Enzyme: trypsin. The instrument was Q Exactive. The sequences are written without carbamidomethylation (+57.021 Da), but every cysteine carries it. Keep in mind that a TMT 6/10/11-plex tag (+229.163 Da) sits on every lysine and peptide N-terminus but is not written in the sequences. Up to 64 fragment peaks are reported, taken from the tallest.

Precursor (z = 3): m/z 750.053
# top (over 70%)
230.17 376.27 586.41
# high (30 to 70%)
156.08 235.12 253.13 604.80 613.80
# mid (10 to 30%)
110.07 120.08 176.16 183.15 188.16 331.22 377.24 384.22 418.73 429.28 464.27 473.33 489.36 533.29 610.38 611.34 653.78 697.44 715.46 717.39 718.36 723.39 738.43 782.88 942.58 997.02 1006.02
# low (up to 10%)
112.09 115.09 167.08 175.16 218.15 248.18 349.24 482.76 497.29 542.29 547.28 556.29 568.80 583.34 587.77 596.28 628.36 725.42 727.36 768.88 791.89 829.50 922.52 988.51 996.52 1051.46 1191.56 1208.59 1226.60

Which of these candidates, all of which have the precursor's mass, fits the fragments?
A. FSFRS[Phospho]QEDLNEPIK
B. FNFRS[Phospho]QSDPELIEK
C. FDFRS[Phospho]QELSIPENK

FSFRS[Phospho]QEDLNEPIK, option A.

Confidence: 0.99
Identified fragments: 230.17 whole tag, 586.41 y3, 376.27 y1, 604.80 b8-H3PO4++, 418.73 b5-H3PO4++, 489.36 y2, 717.39 precursor-H3PO4+++, 464.27 b2, 718.36 b10-H3PO4++, 697.44 y4-H2O, 384.22 b4++, 377.24 b1, 611.34 b3, 782.88 b11-H3PO4++, 942.58 y6, 120.08 immonium F, 653.78 b8++, 715.46 y4, 349.24 a1, 1208.59 b8-H3PO4, 547.28 b7-H3PO4++, 829.50 y5, 583.34 a3, 482.76 b6-H3PO4++, 112.09 immonium R-NH3